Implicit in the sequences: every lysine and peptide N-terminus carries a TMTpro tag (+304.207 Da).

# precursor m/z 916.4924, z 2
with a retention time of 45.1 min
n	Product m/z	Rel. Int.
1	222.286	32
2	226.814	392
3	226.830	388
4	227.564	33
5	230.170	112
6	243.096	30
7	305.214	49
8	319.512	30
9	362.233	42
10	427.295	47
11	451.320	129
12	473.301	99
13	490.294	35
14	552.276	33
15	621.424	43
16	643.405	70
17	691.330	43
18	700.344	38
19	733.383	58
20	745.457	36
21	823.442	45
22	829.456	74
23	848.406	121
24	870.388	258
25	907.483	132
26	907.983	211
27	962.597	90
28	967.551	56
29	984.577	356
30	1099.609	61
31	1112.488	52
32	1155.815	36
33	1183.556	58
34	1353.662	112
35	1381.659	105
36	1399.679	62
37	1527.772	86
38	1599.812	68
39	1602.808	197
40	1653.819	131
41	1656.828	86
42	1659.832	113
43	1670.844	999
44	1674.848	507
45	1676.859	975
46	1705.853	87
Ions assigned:
451.320 → y1
621.424 → y3
962.597 → y6
1099.609 → y7
362.233 → b1
490.294 → b2
733.383 → b4
870.388 → b5
1112.488 → b7
1381.659 → b10
1353.662 → a10
907.483 → prec-H2O 2+
907.983 → prec-NH3 2+
305.214 → whole tag
Candidate peptides:
#1 GQNEDQNVGIK + a sodium ion in place of a proton (+21.982 Da) (site open)	0.90
Precursor neutral mass: 1830.970 Da

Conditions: The protease here was trypsin. Note that the instrument was Orbitrap Fusion Lumos.